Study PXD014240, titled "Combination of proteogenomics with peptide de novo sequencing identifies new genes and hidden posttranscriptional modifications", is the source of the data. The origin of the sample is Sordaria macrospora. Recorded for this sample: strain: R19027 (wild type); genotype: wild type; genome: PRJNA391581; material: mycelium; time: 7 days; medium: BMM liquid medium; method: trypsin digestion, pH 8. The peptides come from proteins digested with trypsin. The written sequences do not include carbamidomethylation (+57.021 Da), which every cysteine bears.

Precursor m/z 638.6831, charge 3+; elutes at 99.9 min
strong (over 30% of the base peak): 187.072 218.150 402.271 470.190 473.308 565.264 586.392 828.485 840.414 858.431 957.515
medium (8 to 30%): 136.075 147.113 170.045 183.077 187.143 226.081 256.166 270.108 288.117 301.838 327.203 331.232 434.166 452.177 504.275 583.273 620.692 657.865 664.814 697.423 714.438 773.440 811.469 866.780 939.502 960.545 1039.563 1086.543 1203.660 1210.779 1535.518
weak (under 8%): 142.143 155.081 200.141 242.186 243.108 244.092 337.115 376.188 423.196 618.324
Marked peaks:
m/z 147.113: y1
m/z 155.081: a2
m/z 183.077: b2
m/z 187.072: int. GE
m/z 200.141: y2-H2O
m/z 218.150: y2
m/z 226.081: int. EN-H2O
m/z 242.186: int. IK
m/z 243.108: int. NQ
m/z 244.092: int. EN
m/z 256.166: int. LAA
m/z 270.108: int. GET-H2O
m/z 288.117: int. GET
m/z 327.203: int. AALA
m/z 331.232: y3
m/z 376.188: int. FVE
m/z 402.271: y4
m/z 452.177: b5-H2O
m/z 470.190: b5
m/z 473.308: y5
m/z 565.264: b6-H2O
m/z 583.273: b6
m/z 586.392: y6
m/z 657.865: y12-NH3 2+
m/z 697.423: y7-NH3
m/z 714.438: y7
m/z 773.440: y14 2+
m/z 811.469: y8-NH3
m/z 828.485: y8
m/z 840.414: b8-H2O
m/z 858.431: b8
m/z 939.502: b9-H2O
m/z 957.515: b9
m/z 1039.563: y10-NH3
m/z 1086.543: b10
m/z 1203.660: y11
Best candidate: [Gln->pyro-Glu]-QAGETIKFVENQLAALAK, probability 99%
Modified residues: cyclisation to pyroglutamate on the N-terminus; Elemental formula: C86H140N22O27; Intensity explained: 86%; From protein: Triosephosphate isomerase (SMACR_02004, A0A8S8ZJU5); Residues: 135-152; Precursor neutral mass: 1913.027 Da